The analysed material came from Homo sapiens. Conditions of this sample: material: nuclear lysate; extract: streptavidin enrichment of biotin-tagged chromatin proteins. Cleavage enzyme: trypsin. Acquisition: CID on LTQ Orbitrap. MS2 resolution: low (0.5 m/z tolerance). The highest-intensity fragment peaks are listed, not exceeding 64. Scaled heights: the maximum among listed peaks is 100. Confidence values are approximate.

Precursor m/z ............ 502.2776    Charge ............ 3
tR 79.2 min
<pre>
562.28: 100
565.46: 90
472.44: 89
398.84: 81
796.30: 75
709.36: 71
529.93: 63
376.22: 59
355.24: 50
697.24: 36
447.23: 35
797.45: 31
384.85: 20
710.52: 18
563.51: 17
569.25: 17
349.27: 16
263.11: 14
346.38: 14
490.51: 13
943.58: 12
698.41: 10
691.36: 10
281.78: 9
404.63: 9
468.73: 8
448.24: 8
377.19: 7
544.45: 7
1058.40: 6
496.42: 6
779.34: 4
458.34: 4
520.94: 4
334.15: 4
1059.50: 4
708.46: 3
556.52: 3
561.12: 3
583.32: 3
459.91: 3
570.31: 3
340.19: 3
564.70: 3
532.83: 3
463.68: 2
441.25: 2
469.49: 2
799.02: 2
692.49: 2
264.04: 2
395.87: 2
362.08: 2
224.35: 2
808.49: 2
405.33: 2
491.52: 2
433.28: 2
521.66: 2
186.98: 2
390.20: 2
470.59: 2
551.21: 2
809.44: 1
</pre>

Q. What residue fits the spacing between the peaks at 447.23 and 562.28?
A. A residue mass of 115.03, that of aspartate (D), matches the observed gap of 115.05.

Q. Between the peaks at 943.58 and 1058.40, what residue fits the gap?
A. gap=114.82; residue=aspartate (D); residue mass=115.03

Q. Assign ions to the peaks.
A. 376.22 y1+, 447.23 y2+, 562.28 y3+, 281.78 y3++, 808.49 y5+, 404.63 y5++, 697.24 b4+, 349.27 b4++, 943.58 b6+, 472.44 b6++, 1058.40 b7+, 529.93 b7++, 565.46 b8++, 340.19 b4-H2O++, 377.19 y1+ M+1, 448.24 y2+ M+1, 698.41 b4+ M+1, 1059.50 b7+ M+1

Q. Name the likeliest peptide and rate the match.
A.
#1 (+229.16)-VPRDMDDAK(+229.16) (probable, 90%)

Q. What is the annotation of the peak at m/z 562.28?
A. You are looking at y3+ at m/z 562.28, which corresponds to the last 3 residues (DAK), charge 1+.

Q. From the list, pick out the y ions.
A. y1, y2, y3 and y5.

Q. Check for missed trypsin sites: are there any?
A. Number missed: 1, directly after R3.